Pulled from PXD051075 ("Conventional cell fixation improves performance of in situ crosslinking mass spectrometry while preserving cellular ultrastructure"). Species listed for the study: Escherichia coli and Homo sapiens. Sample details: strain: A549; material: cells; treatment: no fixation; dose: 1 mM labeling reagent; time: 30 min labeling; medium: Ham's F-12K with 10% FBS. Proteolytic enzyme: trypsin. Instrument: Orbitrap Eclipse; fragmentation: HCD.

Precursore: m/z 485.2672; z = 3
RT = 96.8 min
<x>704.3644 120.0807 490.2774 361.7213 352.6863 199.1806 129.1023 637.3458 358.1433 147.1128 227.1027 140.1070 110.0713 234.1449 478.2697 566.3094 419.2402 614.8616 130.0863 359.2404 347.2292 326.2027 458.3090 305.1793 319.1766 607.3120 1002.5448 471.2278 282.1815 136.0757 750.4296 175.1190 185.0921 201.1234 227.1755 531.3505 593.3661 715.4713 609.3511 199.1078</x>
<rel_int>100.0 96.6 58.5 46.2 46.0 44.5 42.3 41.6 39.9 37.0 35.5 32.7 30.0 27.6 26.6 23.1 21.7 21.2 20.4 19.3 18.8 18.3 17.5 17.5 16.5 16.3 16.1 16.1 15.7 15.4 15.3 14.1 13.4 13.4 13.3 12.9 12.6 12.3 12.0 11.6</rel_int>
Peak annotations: y1 +K at 147.1128, y2 +S at 234.1449, y3 +L at 347.2292, y4 +M at 478.2697, y5 +E at 607.3120, y6 +P at 704.3644, y6 2+ at 352.6863, b4 at 490.2774, b5 +F at 637.3458, b5 2+ at 319.1766, b6 +L at 750.4296, y1-H2O at 129.1023, y1-NH3 at 130.0863, a5 at 609.3511, int. PE-CO at 199.1078, int. LS at 201.1234, int. PE at 227.1027, int. PK[+56.0262] at 282.1815, int. PEM at 358.1433, int. PK[+56.0262]H at 419.2402, int. LPEM at 471.2278, int. PK[+56.0262]HF at 566.3094, imm. H at 110.0713, imm. F at 120.0807
Rank 1: APK[+56.0262]HFLPEMLSK
Reliability: 75%
Could also be: nothing close
Neutral mass: 1452.780 Da